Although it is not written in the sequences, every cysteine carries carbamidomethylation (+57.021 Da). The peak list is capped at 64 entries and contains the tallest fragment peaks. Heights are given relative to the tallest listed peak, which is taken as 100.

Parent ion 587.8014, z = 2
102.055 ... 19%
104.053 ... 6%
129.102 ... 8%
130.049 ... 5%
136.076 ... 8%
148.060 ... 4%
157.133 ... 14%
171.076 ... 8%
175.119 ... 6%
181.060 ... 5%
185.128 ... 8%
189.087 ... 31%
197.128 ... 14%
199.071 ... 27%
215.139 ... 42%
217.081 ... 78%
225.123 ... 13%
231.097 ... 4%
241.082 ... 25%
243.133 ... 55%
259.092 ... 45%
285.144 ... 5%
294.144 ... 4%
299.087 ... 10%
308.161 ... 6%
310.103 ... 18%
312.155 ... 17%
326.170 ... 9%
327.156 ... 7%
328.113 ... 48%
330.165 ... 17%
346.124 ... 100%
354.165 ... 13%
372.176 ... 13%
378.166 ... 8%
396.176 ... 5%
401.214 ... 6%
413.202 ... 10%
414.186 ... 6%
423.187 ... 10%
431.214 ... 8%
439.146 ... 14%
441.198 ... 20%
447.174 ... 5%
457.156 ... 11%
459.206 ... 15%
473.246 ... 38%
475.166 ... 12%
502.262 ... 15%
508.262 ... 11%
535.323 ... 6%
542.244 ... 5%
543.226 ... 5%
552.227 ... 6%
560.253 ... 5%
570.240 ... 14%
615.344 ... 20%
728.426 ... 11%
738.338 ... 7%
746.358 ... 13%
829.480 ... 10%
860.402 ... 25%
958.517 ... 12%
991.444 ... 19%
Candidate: SEETLLTPER (confidence 99%)
PTMs: none
Bonds covered: 7 of 9
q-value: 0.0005
Neutral mass: 1173.588 Da
Assigned peaks: E immonium = 102.055, y1 = 175.119, a2 = 189.087, b2-H2O = 199.071, b2 = 217.081, b3-H2O = 328.113, b3 = 346.124, y3 = 401.214, b4 = 447.174, y4 = 502.262, b5-H2O = 542.244, b5 = 560.253, y5 = 615.344, y6 = 728.426, y7 = 829.480, y8 = 958.517

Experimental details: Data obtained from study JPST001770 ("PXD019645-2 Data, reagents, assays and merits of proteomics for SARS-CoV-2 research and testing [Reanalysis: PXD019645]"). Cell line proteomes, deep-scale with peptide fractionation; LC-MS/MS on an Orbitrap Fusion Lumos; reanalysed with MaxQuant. The peptides come from proteins digested with trypsin. Acquired on Orbitrap Fusion Lumos.